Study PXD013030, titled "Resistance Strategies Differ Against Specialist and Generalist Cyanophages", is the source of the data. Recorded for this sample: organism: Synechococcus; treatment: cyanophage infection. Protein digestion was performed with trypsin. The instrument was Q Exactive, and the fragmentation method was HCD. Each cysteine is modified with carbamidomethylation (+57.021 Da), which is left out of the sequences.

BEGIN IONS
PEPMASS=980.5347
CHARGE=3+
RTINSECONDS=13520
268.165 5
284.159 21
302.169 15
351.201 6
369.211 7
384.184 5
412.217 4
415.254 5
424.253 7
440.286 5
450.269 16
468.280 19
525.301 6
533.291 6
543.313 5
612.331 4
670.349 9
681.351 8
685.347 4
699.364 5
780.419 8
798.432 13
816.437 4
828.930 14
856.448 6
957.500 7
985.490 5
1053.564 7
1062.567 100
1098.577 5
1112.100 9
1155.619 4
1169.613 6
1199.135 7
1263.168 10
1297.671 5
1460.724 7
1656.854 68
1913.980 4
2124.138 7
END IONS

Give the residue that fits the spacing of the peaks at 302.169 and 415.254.
Here the gap is 113.085, a match for leucine or isoleucine (L/I) with its residue mass of 113.084.

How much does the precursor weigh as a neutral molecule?
The calculation (m/z − 1.00728) × 3 returns 2938.582 Da.

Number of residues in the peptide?
Residue count: 29.

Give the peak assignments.
* 533.291 = y5
* 670.349 = y6
* 856.448 = y8
* 985.490 = y9
* 1098.577 = y10
* 1169.613 = y11
* 1297.671 = y12
* 1460.724 = y13
* 1656.854 = y15
* 828.930 = y15++
* 1913.980 = y18
* 957.500 = y18++
* 2124.138 = y20
* 1062.567 = y20++
* 1112.100 = y21++
* 1155.619 = y22++
* 1199.135 = y23++
* 1263.168 = y25++
* 302.169 = b3
* 415.254 = b4
* 543.313 = b6
* 816.437 = b9
* 1053.564 = y20-H2O++
* 284.159 = b3-H2O
* 525.301 = b6-H2O
* 612.331 = b7-H2O
* 699.364 = b8-H2O
* 798.432 = b9-H2O
* 268.165 = internal PIG
* 369.211 = internal PIGT
* 468.280 = internal PIGTV

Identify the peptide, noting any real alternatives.
1. TSIIGASSVPIGTVPVYQALESVHGSIEK | 0.90

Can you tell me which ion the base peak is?
m/z 1062.567 = y20++; the last 20 residues (PIGTVPVYQALESVHGSIEK), charge 2+.

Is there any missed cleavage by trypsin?
The peptide contains none.

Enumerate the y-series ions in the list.
y5, y6, y8, y9, y10, y11, y12, y13, y15, y18, y20, y21, y22, y23 and y25.